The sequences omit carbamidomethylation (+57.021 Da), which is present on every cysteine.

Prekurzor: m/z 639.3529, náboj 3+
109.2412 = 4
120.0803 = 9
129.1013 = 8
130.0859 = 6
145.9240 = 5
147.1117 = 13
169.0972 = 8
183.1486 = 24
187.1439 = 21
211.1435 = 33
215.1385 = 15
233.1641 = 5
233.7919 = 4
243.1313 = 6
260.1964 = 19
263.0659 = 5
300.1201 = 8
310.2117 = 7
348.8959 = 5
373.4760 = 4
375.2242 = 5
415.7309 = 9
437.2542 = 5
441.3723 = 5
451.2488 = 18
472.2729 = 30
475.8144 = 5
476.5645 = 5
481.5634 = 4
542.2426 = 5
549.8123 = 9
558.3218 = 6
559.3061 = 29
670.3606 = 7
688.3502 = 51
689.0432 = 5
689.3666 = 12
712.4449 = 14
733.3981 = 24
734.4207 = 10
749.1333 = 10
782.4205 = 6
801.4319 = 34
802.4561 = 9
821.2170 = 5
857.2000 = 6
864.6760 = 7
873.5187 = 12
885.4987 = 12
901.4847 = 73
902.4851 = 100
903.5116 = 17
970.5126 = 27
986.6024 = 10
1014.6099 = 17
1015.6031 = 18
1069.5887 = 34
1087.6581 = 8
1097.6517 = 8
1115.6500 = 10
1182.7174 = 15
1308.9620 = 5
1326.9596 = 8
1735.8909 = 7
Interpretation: LFQRSTPAITLESPDIK (99%)
Neutral mass: 1915.037 Da | Order not shown by the fragments: L1-T6
Peaks accounted for: F immonium (120.0803), y1-H2O (129.1013), y1-NH3 (130.0859), y1 (147.1117), PA internal (169.0972), IT-CO internal (187.1439), IT internal (215.1385), a2 (233.1641), LE internal (243.1313), y2 (260.1964), SPD internal (300.1201), y3 (375.2242), b7++ (415.7309), b8++ (451.2488), y4 (472.2729), b10++ (558.3218), y5 (559.3061), b12-H2O++ (670.3606), y6 (688.3502), b6 (733.3981), y7 (801.4319), b8 (901.4847), y8 (902.4851), y10-NH3 (1069.5887)

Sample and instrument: In terms of species, the sample is from Homo sapiens. The enzyme used for digestion was trypsin. Fragmentation method: HCD.